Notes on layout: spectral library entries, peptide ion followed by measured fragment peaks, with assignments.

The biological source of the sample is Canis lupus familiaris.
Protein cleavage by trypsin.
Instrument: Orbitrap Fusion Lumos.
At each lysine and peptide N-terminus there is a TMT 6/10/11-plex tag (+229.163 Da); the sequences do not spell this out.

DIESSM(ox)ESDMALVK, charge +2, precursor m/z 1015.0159
983.52 <100>
376.28 <45> = y1
230.17 <36> = whole tag
587.32 <27> = b3
345.20 <24> = b1
940.50 <22>
475.34 <19> = y2
790.51 <19> = y5
458.28 <17> = b2
1175.53 <17> = b9-64
983.01 <15> = p-64(2+)
1378.61 <15>
1175.85 <13>
430.29 <13> = a2
1810.92 <12>
660.47 <10>
974.51 <10>
761.38 <9>
1427.86 <9>
674.35 <8> = b4
273.21 <8>
1306.56 <8> = b10-64
321.23 <8>
1379.72 <8>
1689.73 <8>
273.49 <8>
445.26 <7>
297.18 <7>
351.69 <7>
215.00 <7>
293.86 <7>
199.65 <7>
166.00 <6>
139.41 <5>
104.95 <4>
Est. probability: 0.98

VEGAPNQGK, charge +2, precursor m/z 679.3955
1199.66 <100>
772.45 <69> = y5
230.17 <60> = whole tag
586.34 <44> = b4
1029.55 <31> = y8
558.35 <29> = a4
458.28 <28> = b2
515.30 <28> = b3
329.24 <25> = b1
433.30 <23> = y2
301.24 <20> = a1
900.51 <19> = y7
614.33 <16>
670.88 <15> = p-17(2+)
1182.63 <13>
1128.62 <11>
561.36 <10> = y3
430.29 <9> = a2
376.28 <8> = y1
925.49 <8> = b7
797.44 <8> = b6
1000.53 <7>
1202.67 <6>
843.50 <6> = y6
188.16 <6>
1011.54 <6> = y8-18
176.16 <5>
340.16 <5> = internal-PNQ
670.39 <5> = p-18(2+)
597.30 <5>
755.43 <4> = y5-17
772.37 <4>
982.51 <4> = b8
826.32 <3>
1345.62 <3>
217.79 <3>
583.36 <3>
756.40 <3>
1035.18 <3>
538.40 <3>
548.27 <3>
210.44 <3>
191.17 <2>
167.84 <2>
159.13 <2>
118.73 <2>
119.68 <2>
107.49 <2>
100.71 <2>
Est. probability: 0.99

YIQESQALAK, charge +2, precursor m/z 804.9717
230.17 <100> = whole tag
393.23 <77> = b1
376.28 <41> = y1
506.32 <40> = b2
447.31 <38> = y2
1049.55 <32> = b7
365.24 <29> = a1
978.51 <27> = b6
846.53 <27> = y6
763.42 <26> = b4
634.38 <25> = b3
1454.82 <24>
631.43 <24> = y4
560.40 <22> = y3
1162.63 <21> = b8
1103.63 <18> = y8
850.45 <17> = b5
1216.71 <16> = y9
1233.67 <15> = b9
1450.81 <15>
975.57 <15> = y7
478.32 <13> = a2
735.42 <11> = a4
759.49 <10> = y5
950.51 <9> = a6
867.48 <8>
960.50 <7> = b6-18
1379.78 <7>
606.38 <7> = a3
1590.92 <7>
1086.60 <7> = y8-17
186.15 <5>
173.15 <5>
1021.56 <5> = a7
242.15 <4> = internal-IQ
822.45 <4> = a5
527.21 <4>
188.16 <4>
1434.78 <3>
832.45 <3> = b5-18
715.37 <3>
1134.64 <3> = a8
1251.66 <3>
287.13 <3> = internal-SQA
1437.79 <3>
229.17 <3>
523.35 <2>
327.13 <2> = internal-QES-18
957.56 <2> = y7-18
248.18 <2>
1085.61 <2> = y8-18
216.10 <2> = internal-SQ
742.47 <2> = y5-17
218.15 <2>
345.14 <2> = internal-QES
911.11 <2>
693.32 <2>
594.96 <2>
570.38 <2>
1032.52 <2> = b7-17
175.16 <2>
416.18 <2> = internal-ESQA
270.60 <2>
539.26 <2>
305.43 <2>
472.95 <2>
594.90 <2>
302.08 <2>
198.12 <2>
188.41 <2>
175.12 <1>
172.05 <1>
185.29 <1>
148.88 <1>
159.97 <1>
115.09 <1>
117.95 <1>
105.44 <1>
119.45 <1>
112.14 <1>
Est. probability: 0.99

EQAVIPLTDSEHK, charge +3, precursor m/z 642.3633
1283.78 <100>
657.38 <48> = b4
558.31 <32> = b3
770.46 <30> = b5
513.34 <23> = y2
376.28 <21> = y1
230.17 <15> = whole tag
583.33 <11>
1155.62 <11> = y8
945.49 <11> = y6
487.27 <10> = b2
729.41 <9> = y4
624.38 <8>
844.44 <8> = y5
629.38 <6> = a4
183.15 <5> = internal-IP-28
530.31 <5> = a3
211.14 <4> = internal-IP
110.07 <4> = immonium H
359.21 <4> = b1
147.97 <3>
427.22 <3> = internal-PLTD
1058.57 <2> = y7
623.38 <2>
343.25 <2>
217.08 <2> = internal-TD
942.51 <2>
1137.61 <2> = y8-18
569.31 <2> = y8-18(2+)
294.18 <2>
636.69 <1> = p-17(3+)
365.21 <1> = y4(2+)
376.24 <1>
173.15 <1>
927.48 <1> = y6-18
147.98 <1>
575.29 <1>
147.96 <1>
329.19 <1>
147.99 <1>
980.60 <1> = b7
386.26 <1>
315.26 <1>
331.22 <1> = a1
Est. probability: 0.99